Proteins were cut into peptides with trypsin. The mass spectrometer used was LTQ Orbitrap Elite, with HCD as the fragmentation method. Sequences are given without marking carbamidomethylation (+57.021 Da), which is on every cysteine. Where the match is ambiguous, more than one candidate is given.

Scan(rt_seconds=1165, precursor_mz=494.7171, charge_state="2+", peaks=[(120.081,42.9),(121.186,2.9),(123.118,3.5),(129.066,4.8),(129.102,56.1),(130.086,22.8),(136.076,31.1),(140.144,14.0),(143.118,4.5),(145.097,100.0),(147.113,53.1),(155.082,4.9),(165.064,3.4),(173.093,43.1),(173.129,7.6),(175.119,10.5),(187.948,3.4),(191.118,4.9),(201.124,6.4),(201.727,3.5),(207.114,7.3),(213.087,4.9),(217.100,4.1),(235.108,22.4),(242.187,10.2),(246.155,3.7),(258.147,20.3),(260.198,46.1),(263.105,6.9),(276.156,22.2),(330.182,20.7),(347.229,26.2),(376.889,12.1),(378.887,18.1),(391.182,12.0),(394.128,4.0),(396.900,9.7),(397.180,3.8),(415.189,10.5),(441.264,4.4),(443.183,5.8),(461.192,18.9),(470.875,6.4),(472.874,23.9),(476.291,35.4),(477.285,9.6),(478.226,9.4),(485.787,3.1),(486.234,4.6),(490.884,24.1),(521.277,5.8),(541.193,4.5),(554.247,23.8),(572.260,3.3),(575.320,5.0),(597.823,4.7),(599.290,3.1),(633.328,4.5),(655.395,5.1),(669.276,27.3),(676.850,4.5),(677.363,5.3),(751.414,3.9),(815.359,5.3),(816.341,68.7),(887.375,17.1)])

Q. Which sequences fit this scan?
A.
1. TAFDYDQ(deam)K (prob. 99%)

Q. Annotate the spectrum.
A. [(147.113, "y1 +K"), (276.156, "y2 +Q(deam)"), (391.182, "y3 +D"), (554.247, "y4 +Y"), (669.276, "y5 +D"), (816.341, "y6 +F"), (887.375, "y7 +A"), (173.093, "b2 +TA"), (129.102, "y1-H2O"), (130.086, "y1-NH3"), (258.147, "y2-H2O"), (155.082, "b2-H2O"), (145.097, "a2"), (235.108, "int FD-CO"), (263.105, "int FD"), (394.128, "int DYD"), (541.193, "int FDYD"), (120.081, "imm F"), (136.076, "imm Y")]

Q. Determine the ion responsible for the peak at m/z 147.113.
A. Identity of m/z 147.113: y1 - the last residue (K), charge 1+.

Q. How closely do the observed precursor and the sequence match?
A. +1.1 ppm, based on a calculated m/z of 494.7165.